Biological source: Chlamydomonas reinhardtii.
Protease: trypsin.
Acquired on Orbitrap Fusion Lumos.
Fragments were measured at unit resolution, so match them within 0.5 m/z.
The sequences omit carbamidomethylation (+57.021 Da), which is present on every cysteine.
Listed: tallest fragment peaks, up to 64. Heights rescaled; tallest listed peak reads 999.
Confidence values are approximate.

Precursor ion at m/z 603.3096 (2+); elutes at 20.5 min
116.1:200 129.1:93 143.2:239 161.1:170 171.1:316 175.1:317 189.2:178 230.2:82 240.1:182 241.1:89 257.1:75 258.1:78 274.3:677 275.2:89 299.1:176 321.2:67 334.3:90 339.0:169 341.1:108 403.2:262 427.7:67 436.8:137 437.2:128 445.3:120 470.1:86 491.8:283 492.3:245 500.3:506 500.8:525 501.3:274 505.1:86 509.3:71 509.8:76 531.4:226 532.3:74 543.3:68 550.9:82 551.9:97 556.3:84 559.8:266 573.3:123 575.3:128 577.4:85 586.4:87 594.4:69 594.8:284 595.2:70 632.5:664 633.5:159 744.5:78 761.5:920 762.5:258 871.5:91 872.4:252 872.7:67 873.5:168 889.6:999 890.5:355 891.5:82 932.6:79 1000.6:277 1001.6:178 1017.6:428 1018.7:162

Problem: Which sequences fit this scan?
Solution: STQQETKEVR [99%]

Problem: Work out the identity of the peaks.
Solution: {"y1": 175.1, "y2": 274.3, "y3": 403.2, "y4": 531.4, "y5": 632.5, "y6": 761.5, "y7": 889.6, "y8": 1017.6, "y8++": 509.3, "y9++": 559.8, "b2": 189.2, "b4": 445.3, "b8": 932.6, "y2-NH3": 257.1, "y6-NH3": 744.5, "y7-H2O": 871.5, "y8-H2O++": 500.3, "b2-H2O": 171.1, "b3-H2O": 299.1, "b5-H2O": 556.3, "a2": 161.1, "prec-H2O++": 594.4, "y4 isotope": 532.3, "y5 isotope": 633.5, "y6 isotope": 762.5, "y7 isotope": 890.5, "y8 isotope": 1018.7}

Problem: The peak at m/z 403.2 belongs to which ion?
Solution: Ion y3 is the peak at m/z 403.2: the last 3 residues (EVR), charge 1+.

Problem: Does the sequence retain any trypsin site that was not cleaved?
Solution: 1 skipped, after K7.

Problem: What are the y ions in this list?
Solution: y1, y2, y3, y4, y5, y6, y7, y8 and y9.